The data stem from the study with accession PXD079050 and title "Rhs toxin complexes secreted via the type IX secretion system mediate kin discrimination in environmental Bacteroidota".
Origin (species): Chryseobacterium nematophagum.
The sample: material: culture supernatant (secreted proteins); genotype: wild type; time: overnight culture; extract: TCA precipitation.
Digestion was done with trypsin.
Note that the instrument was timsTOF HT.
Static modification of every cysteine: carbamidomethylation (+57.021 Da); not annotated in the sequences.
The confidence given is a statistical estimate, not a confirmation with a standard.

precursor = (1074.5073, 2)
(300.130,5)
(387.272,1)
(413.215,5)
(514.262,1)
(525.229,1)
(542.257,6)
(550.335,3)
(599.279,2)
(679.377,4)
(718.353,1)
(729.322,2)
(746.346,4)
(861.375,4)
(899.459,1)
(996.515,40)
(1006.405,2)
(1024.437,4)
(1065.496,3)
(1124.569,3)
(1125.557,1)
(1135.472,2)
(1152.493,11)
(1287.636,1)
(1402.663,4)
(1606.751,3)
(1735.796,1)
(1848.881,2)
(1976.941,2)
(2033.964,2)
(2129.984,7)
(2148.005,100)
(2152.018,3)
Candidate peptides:
- NGQIEGFDYQPGYEYVLR, 99%
Mods: none
Molecular formula: C98H138N24O31
Calculated monoisotopic mass: 2146.9960 Da
Precursor error: +1.9 ppm
Bond coverage: 14 of 17
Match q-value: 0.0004
Protein's organism: Chryseobacterium nematophagum
Measured neutral mass: 2147.000 Da
Fragment ions: 300.130 (b3) | 387.272 (y3) | 413.215 (b4) | 514.262 (a5) | 525.229 (b5-NH3) | 542.257 (b5) | 550.335 (y4) | 599.279 (b6) | 679.377 (y5) | 718.353 (a7) | 729.322 (b7-NH3) | 746.346 (b7) | 861.375 (b8) | 899.459 (y7) | 996.515 (y8) | 1024.437 (b9) | 1065.496 (prec-H2O²⁺) | 1124.569 (y9) | 1135.472 (b10-NH3) | 1152.493 (b10) | 1287.636 (y10) | 1402.663 (y11) | 1606.751 (y13) | 1735.796 (y14) | 1848.881 (y15) | 1976.941 (y16) | 2033.964 (y17) | 2148.005 (prec)